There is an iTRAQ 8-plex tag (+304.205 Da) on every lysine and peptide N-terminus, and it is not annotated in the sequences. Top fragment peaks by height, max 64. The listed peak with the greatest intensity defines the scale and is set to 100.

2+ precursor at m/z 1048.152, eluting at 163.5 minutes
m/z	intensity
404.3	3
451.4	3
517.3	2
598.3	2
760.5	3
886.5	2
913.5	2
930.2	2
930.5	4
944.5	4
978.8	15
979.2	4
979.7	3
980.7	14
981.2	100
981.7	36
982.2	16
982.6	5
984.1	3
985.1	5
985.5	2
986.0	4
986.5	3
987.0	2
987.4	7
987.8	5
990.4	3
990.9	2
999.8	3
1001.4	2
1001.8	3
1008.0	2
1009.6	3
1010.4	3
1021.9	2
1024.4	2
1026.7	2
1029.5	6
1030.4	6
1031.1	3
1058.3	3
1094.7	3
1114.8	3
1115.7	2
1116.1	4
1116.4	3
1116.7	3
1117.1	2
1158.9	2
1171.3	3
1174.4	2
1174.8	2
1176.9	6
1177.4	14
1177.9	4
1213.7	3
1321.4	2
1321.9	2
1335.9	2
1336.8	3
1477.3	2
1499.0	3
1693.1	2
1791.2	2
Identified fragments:
mz,ion
451.4,y1 +K
598.3,y2 +F
981.7,y6
1094.7,y7 +L
1335.9,y9 +LQ
404.3,b1 +V
760.5,b5
1001.8,b7 +LQ
1114.8,b8 +L
1115.7,b8 13C
Best candidate: VISGVLQLGNIVFK
Confidence in the match: good, 90%
PTMs: only the fixed ones
Chemical formula: C84[13C]14H167N23[15N]2O24
Bonds covered: 6 of 13
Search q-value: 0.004
Source protein: Myosin-9 (Myh9, Q62812)
Residues: 342-355
Organism: Rattus norvegicus

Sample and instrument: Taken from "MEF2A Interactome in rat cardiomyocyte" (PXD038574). Material from Rattus norvegicus was analysed. Sample details: strain: Sprague Dawley; material: primary neonatal cardiomyocytes; treatment: anti-Flag immunoprecipitation; medium: DMEM/F12 with 10% fetal bovine serum; mixed conditions: 3 Flag-MEF2A transfected and 3 non-transfected control IPs. Protein digestion was performed with trypsin. The fragmentation method was CID, and the measurements were made on Orbitrap Fusion. MS2 resolution: low (0.5 m/z tolerance).